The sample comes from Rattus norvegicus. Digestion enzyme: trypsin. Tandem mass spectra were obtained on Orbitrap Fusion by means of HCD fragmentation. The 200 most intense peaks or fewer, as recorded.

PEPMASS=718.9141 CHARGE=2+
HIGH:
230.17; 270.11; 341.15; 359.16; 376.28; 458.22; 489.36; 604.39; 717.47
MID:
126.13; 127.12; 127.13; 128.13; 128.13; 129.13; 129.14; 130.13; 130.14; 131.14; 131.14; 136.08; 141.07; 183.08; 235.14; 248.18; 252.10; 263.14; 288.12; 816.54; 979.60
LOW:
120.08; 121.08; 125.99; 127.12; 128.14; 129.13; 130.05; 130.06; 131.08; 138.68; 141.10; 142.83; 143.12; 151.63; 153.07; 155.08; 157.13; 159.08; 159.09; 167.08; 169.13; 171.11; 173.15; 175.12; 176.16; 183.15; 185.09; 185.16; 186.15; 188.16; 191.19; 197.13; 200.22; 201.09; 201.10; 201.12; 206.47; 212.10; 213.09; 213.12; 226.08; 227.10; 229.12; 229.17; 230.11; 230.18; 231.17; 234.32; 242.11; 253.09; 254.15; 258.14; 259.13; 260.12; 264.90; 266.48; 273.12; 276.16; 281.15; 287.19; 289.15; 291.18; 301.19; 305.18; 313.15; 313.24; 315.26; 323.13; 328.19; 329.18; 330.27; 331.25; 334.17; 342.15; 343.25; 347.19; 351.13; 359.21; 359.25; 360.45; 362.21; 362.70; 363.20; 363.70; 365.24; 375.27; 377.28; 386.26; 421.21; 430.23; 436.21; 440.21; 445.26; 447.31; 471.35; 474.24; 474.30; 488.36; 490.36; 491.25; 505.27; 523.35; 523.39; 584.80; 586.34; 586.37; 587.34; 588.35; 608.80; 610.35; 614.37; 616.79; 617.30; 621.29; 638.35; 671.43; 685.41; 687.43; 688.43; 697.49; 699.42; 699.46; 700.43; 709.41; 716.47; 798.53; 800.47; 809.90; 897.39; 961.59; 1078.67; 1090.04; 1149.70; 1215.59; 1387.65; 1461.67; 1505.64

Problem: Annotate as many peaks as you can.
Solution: b(4)-H2O at 341.15, b(3)-H2O at 270.11, y(2) at 489.36, y(1) at 376.28, b(4) at 359.16, y(3) at 604.39, b(5) at 458.22, intact tag at 230.17, y(6) at 979.60, y(5) at 816.54, reporter ion at 127.13, reporter ion at 128.13, reporter ion at 126.13, reporter ion at 129.14, reporter ion at 130.14, reporter ion at 130.13, reporter ion at 127.12, internal VY-CO at 235.14, b(3) at 288.12, reporter ion at 131.14, reporter ion at 128.13, reporter ion at 129.13, reporter ion at 131.14, b(2)-H2O at 183.08, Y immonium at 136.08, internal VY at 263.14, internal AS-H2O at 141.07, y(7) at 1078.67, internal ASA-H2O at 212.10, a(3) at 260.12, b(6) at 621.29, b(2) at 201.09, internal VLD at 328.19, b(5)-H2O at 440.21, y(4)-H2O at 699.46, internal SAV at 258.14, internal AS-CO at 131.08, y(1)-NH3 at 359.25, y(1) 13C at 377.28, internal LD-CO at 201.12, internal AS at 159.08, internal AV-CO at 143.12, internal ASAV at 329.18, y(6)-H2O at 961.59, internal ASA at 230.11, y(9)-NH3++ at 610.35, internal VYV at 362.21, y(8) at 1149.70, internal YVLD at 491.25, reporter ion at 127.12, intact tag 13C at 231.17, internal SAVY at 421.21, y(5)-H2O at 798.53, y(2)-H2O at 471.35, internal AVY at 334.17, y(3)-H2O at 586.37, a(5) at 430.23, b(4)-H2O 13C at 342.15, y(2) 13C at 490.36, internal LD at 229.12, internal AV at 171.11, reporter ion at 129.13, reporter ion at 128.14

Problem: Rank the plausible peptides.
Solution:
1) [Acetyl]-SASAVYVLDLK[TMT6plex] (0.99)

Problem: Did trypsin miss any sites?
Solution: There are none.

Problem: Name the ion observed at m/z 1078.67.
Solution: The signal at m/z 1078.67 corresponds to y(7), namely the last 7 residues (VYVLDLK), charge 1+.